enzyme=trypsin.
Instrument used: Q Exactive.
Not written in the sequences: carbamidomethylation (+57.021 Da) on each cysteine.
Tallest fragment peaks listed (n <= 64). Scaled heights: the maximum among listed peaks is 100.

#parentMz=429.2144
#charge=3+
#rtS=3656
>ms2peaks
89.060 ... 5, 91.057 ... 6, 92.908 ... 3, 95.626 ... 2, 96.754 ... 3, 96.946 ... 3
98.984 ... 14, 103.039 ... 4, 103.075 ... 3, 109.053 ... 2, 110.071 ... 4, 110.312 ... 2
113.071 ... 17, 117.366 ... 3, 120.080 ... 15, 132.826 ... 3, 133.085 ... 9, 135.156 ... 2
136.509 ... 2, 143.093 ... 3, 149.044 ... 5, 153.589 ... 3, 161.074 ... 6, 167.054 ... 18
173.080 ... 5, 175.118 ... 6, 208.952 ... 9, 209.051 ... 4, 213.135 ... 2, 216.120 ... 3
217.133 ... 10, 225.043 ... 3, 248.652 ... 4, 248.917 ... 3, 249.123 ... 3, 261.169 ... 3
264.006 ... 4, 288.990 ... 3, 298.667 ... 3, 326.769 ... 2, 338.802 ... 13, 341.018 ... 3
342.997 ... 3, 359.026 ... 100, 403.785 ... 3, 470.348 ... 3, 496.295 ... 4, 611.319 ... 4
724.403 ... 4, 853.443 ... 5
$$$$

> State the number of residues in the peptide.
11 amino acid residues.

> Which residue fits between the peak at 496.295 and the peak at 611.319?
The residue mass of aspartate (D) is 115.027, which matches the gap of 115.024.

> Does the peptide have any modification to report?
No, nothing to report.

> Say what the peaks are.
175.118 -> y1; 213.135 -> y3 2+; 496.295 -> y4; 248.652 -> y4 2+; 611.319 -> y5; 724.403 -> y6; 853.443 -> y7; 161.074 -> a2; 110.071 -> immonium H; 120.080 -> immonium F

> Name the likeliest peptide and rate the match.
GMPFELDAHLR
Confidence: 0.99

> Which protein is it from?
D-alanine aminotransferase (dat, A0A0K2GIU1), residues 50 to 60.